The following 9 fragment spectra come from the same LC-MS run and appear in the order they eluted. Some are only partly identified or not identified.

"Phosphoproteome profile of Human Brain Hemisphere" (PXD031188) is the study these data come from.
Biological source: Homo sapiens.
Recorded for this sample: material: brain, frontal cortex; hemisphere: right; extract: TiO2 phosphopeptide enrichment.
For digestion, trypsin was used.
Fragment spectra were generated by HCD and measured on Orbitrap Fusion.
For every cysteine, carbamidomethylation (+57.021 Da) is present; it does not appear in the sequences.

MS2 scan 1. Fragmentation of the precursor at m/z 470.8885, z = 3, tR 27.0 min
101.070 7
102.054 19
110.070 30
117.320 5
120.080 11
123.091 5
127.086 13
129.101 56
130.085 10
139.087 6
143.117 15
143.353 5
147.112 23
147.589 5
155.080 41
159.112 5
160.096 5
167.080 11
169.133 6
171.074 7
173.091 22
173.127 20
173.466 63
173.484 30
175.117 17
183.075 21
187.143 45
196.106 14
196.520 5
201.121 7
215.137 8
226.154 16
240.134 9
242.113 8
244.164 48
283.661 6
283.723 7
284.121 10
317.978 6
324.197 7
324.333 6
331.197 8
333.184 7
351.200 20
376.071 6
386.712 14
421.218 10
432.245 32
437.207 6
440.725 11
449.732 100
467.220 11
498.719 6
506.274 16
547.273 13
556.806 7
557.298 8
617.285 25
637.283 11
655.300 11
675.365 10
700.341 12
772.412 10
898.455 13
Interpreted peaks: y1 +K 147.112; y2 +P 244.164; y3 +S 331.197; y4 +T 432.245; y5 +D 547.273; y6 +K 675.365; y7 +P 772.412; y7++ 386.712; y9++ +GS(+79.97) 498.719; y1-H2O 129.101; y1-NH3 130.085; y2-H2O 226.154; y8-H3PO4++ 421.218; y9-H3PO4 898.455; y9-H3PO4++ 449.732; y10-H3PO4++ 506.274; y11-H3PO4++ 556.806; b2-H2O 183.075; b3-H2O 284.121; a1 102.054; a2 173.091
ID: EATLGS(+79.97)PKDTSPK (0.99)
Formula: C56H96N15O25P
Calculated monoisotopic mass: 1409.6439 Da
Error: -0.2 ppm
Share of listed intensity explained: 45%
Stretches of unproven order: E1-L4, G5-S6

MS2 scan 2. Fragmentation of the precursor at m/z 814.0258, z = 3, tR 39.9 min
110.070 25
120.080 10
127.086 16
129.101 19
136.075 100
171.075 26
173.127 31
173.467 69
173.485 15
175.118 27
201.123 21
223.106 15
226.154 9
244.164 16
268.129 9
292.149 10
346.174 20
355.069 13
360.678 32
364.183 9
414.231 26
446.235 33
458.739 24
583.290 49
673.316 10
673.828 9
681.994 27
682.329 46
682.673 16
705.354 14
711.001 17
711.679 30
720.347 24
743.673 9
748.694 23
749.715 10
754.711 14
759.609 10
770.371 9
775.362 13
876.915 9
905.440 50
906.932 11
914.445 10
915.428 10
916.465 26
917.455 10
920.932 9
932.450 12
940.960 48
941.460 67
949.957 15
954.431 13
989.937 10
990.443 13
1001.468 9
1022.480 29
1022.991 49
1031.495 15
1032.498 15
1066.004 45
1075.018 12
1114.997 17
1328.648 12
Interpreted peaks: y1 +R 175.118; y4 +AAE 446.235; y5 +H 583.290; y5++ 292.149; y6 +H 720.347; y6++ 360.678; y8 +PV 916.465; y8++ 458.739; b2 +LS 201.123; b3 +Y 364.183; b7 705.354; y18-H3PO4++ 954.431; y19-H3PO4++ 989.937; y21-H3PO4++ 1114.997; b3-H2O 346.174; a2 173.127; imm H 110.070; imm Y 136.075; y19-H3PO4++ M+1 990.443
ID: LSYAGGRPPSY(+79.97)AGS(+79.97)PVHHAAER (0.45); alternatively LSYAGGRPPS(+79.97)YAGS(+79.97)PVHHAAER (0.30); alternatively LSYAGGRPPS(+79.97)Y(+79.97)AGSPVHHAAER (0.15)
The peaks do not settle the modification site.

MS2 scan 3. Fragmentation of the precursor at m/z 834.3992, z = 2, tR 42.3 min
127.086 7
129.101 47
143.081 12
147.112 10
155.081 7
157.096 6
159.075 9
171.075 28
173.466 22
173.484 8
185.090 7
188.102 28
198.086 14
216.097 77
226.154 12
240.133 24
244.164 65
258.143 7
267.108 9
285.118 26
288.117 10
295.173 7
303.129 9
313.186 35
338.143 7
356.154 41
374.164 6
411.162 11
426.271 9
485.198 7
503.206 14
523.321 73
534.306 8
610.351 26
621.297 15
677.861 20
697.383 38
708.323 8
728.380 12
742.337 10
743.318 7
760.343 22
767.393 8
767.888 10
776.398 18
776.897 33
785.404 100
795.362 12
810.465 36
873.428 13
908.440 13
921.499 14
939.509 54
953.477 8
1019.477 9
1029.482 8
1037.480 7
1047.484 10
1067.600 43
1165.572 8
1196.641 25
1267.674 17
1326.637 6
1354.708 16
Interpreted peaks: y1 +K 147.112; y2 +P 244.164; y3 +S(+79.97) 411.162; y5 +PI 621.297; y6 +S 708.323; y7 +S 795.362; y8 +L 908.440; y9 +E 1037.480; y10 +K 1165.572; b2 +NT 216.097; b3 +S 303.129; b4 +A 374.164; b5 +E 503.206; b7 +KE 760.343; b8 +L 873.428; b10 +SS 1047.484; y1-H2O 129.101; y2-H2O 226.154; y3-H3PO4 313.186; y4-H3PO4 426.271; y5-H3PO4 523.321; y6-H3PO4 610.351; y7-H3PO4 697.383; y8-H3PO4 810.465; y9-H3PO4 939.509; y9-H2O 1019.477; y10-H3PO4 1067.600; y10-H3PO4++ 534.306; y11-H3PO4 1196.641; y12-H3PO4 1267.674; y13-H3PO4 1354.708; y13-H3PO4++ 677.861; y14-H3PO4++ 728.380; b2-H2O 198.086; b3-H2O 285.118; b4-H2O 356.154; b5-H2O 485.198; b7-H2O 742.337; b7-NH3 743.318; b10-H2O 1029.482; b13-H3PO4 1326.637; a2 188.102; precursor-H3PO4++ 785.404; internal SP-CO 157.096; internal SA 159.075; internal SP 185.090; internal EK-H2O 240.133; internal EK 258.143; internal SAE 288.117
ID: NTSAEKELSSPIS(+79.97)PK (0.99)
Formula: C67H115N18O29P
Calculated monoisotopic mass: 1666.7815 Da
Error: +1.4 ppm
Share of listed intensity explained: 85%
Stretches of unproven order: N1-T2, P11-I12

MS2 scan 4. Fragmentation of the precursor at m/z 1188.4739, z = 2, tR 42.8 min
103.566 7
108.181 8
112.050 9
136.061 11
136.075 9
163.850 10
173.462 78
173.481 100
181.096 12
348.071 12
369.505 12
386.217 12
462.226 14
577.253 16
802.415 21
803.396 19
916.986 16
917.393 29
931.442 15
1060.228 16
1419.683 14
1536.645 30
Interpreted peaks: y4 462.226; y5 +D 577.253; y7 +PK 802.415; y8 +E 931.442; y13-H3PO4 1536.645; y16-H3PO4++ 917.393; imm Y 136.075
ID: EGEEPTVYS(+79.97)DEEEPKDESAR (0.85)
Formula: C94H143N24O46P
Calculated monoisotopic mass: 2374.9326 Da
Error: +0.3 ppm
Share of listed intensity explained: 29%
Stretches of unproven order: E1-E12, P14-K15, E17-R20

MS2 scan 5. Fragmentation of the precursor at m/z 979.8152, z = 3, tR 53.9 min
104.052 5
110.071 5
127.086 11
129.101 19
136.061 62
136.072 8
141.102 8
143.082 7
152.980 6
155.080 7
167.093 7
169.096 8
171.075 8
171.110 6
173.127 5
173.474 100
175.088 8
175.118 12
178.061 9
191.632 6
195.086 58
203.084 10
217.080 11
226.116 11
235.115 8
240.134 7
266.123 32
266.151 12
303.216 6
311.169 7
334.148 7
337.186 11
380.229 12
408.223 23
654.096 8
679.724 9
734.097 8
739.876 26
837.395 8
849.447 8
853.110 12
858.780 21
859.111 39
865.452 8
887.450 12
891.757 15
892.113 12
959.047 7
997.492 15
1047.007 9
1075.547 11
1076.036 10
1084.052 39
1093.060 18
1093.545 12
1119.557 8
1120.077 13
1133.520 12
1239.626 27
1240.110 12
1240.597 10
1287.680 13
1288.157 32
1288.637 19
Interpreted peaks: y1 +R 175.118; y8 997.492; y12++ 739.876; b2 +GH 195.086; b3 +A 266.123; y18-H2O++ 1047.007; y20-H3PO4++ 1084.052; y21-H3PO4++ 1119.557; y25-H3PO4++ 1287.680; a2 167.093; internal APG 226.116; internal PAA 240.134; internal APP 266.151; internal PAAA 311.169; internal APPA 337.186; internal PPAAA 408.223; imm H 110.071
ID: GHAPPAAAPGPAPLSS(+79.97)PVREPPQLEEER (0.75); alternatively GHAPPAAAPGPAPLS(+79.97)SPVREPPQLEEER (0.15)
The peaks do not settle the modification site.

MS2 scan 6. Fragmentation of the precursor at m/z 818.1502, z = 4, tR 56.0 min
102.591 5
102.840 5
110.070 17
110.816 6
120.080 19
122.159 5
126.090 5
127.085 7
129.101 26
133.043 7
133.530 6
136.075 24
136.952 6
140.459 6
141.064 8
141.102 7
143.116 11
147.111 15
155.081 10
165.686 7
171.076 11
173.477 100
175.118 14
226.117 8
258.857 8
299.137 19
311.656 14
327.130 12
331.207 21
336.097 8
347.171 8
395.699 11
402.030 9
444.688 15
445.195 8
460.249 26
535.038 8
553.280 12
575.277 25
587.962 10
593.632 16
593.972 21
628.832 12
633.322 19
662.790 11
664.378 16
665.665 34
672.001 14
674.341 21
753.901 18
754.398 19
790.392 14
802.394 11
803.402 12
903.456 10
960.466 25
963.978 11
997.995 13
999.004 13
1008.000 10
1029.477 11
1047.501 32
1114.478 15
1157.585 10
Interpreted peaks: y1 +R 175.118; y3 +GV 331.207; y4 +E 460.249; y5 +D 575.277; y6 +V 674.341; y7 +Q 802.394; y8 +T 903.456; y9 +G 960.466; y10 +S 1047.501; y10-H2O 1029.477; imm H 110.070; imm F 120.080
ID: GS(+79.97)PTRPNPPVRNLHQSGFSLSGTQVDEGVR (0.35); alternatively GSPTRPNPPVRNLHQS(+79.97)GFSLSGTQVDEGVR (0.25); alternatively GSPTRPNPPVRNLHQSGFS(+79.97)LSGTQVDEGVR (0.20); alternatively GSPT(+79.97)RPNPPVRNLHQSGFSLSGTQVDEGVR (0.05)
The peaks do not settle the modification site.

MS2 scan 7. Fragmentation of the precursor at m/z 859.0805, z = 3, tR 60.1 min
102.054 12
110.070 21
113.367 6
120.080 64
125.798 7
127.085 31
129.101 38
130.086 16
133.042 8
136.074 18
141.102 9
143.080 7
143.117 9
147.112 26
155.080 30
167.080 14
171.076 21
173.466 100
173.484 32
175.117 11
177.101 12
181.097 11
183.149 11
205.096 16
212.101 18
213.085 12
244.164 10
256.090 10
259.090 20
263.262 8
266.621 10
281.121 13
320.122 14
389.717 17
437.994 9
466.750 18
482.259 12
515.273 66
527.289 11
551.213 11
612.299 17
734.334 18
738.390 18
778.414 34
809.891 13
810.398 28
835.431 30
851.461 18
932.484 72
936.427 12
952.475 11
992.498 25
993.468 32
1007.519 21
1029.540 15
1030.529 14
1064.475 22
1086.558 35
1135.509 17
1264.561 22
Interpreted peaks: y1 +R 175.117; y8 778.414; y9 +G 835.431; y10 +P 932.484; y10++ 466.750; y11 +P 1029.540; y11++ 515.273; y12 +G 1086.558; b2 +AA 143.080; b5 +DRL 527.289; b7 +PN 738.390; b8 +L 851.461; b10-H3PO4 1007.519; imm E 102.054
ID: AADRLPNLSS(+79.97)PSAEGPPGPPSGPAPR (0.60); alternatively AADRLPNLS(+79.97)SPSAEGPPGPPSGPAPR (0.25); alternatively AADRLPNLSSPS(+79.97)AEGPPGPPSGPAPR (0.05)
The peaks do not settle the modification site.

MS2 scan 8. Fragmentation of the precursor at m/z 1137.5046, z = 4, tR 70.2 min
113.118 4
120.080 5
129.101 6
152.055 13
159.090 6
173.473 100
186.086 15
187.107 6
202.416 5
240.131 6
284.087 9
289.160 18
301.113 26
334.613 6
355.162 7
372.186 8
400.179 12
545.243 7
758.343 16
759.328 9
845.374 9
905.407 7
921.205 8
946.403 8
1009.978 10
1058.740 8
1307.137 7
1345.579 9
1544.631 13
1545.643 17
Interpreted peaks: y2 +NR 289.160; y6 758.343; y7 +S 845.374; y8 +T 946.403; y13 1544.631; b2 +GQ 186.086; b3 +D 301.113; b4 +V 400.179; b23++ 1345.579; b3-NH3 284.087; a4 372.186; internal APA 240.131; imm W 159.090; y13 M+1 1545.643
ID: GQDVVQEWQETS(+79.97)PTREEPAGEQKELAPAWEDTSPEQDNR (0.50); alternatively GQDVVQEWQET(+79.97)SPTREEPAGEQKELAPAWEDTSPEQDNR (0.05); alternatively GQDVVQEWQETSPT(+79.97)REEPAGEQKELAPAWEDTSPEQDNR (0.05)
The peaks do not settle the modification site.

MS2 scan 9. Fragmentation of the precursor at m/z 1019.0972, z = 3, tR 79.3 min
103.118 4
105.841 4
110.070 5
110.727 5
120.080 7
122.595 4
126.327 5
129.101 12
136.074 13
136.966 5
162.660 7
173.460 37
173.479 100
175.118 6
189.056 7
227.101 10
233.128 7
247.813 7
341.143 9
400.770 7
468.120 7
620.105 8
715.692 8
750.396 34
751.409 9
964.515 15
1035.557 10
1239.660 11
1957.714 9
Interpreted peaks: y1 +R 175.118; y6 750.396; y8 +TL 964.515; y9 +A 1035.557; y11 +GF 1239.660; y13++ +YV 751.409; imm H 110.070; imm F 120.080; imm Y 136.074
ID: LDPYDS(+79.97)S(+79.97)EDDKEYVGFATLPNQVHR (0.25); alternatively LDPY(+79.97)DSS(+79.97)EDDKEYVGFATLPNQVHR (0.15); alternatively LDPY(+79.97)DS(+79.97)SEDDKEYVGFATLPNQVHR (0.15); alternatively LDPYDS(+79.97)SEDDKEY(+79.97)VGFATLPNQVHR (0.10)
The peaks do not settle the modification site.